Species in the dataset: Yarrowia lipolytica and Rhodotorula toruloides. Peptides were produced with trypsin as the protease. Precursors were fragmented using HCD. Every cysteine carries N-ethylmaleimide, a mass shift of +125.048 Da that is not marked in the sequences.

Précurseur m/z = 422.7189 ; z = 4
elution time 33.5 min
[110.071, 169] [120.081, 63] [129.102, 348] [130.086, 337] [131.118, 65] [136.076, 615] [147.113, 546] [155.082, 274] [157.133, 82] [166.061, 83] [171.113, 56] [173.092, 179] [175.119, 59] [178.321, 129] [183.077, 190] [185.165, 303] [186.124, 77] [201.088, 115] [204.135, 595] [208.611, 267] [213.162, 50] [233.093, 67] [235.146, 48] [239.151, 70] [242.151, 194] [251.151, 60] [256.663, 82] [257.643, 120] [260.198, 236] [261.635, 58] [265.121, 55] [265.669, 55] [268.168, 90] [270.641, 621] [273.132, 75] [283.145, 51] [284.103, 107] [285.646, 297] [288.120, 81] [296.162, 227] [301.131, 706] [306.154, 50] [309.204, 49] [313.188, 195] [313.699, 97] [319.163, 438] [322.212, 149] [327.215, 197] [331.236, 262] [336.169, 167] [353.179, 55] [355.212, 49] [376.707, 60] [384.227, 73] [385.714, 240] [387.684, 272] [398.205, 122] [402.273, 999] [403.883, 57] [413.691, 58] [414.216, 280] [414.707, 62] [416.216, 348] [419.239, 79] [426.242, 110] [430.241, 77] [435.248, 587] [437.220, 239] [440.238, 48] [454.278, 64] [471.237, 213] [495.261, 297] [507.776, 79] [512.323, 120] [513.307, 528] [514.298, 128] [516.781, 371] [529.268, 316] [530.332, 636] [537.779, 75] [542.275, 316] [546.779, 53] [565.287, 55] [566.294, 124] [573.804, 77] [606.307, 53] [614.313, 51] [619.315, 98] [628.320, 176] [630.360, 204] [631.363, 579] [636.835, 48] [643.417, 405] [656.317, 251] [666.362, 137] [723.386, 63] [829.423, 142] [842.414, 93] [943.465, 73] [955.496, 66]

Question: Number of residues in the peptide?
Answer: Peptide length = 15 residues.

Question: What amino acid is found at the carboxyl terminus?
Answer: Lysine, symbol K.

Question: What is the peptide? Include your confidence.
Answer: YHLGANYVRPTPN[+0.9840]GK (firm, 99%)

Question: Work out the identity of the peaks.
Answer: immonium H (110.071) | y1-H2O (129.102) | y1-NH3 (130.086) | immonium Y (136.076) | y1 (147.113) | y2-H2O (186.124) | y2 (204.135) | y4++ (208.611) | int(LGA) (242.151) | a2 (273.132) | int(PTP) (296.162) | b2 (301.131) | y3 (319.163) | int(RPT) (355.212) | y7-H2O++ (376.707) | y7++ (385.714) | y4-H2O (398.205) | b3 (414.216) | y4 (416.216) | int(YVR) (419.239) | y8-H2O++ (426.242) | y8++ (435.248) | int(VRPT) (454.278) | b4 (471.237) | y9-H2O++ (507.776) | y9++ (516.781) | b9-NH3++ (529.268) | b9++ (537.779) | b5 (542.275) | y10-NH3++ (565.287) | y10++ (573.804) | y6 (614.313) | b11-NH3++ (628.320) | b11++ (636.835) | b6 (656.317)

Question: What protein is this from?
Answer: 2-oxoglutarate dehydrogenase, mitochondrial (Rt10032_c10g4322, A0A511KK61, Rhodotorula toruloides), residues 590 to 604; the same sequence is also encoded elsewhere (other genes: 3).

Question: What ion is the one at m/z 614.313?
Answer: Ion y6 is the peak at m/z 614.313: the last 6 residues (PTPNGK), charge 1+.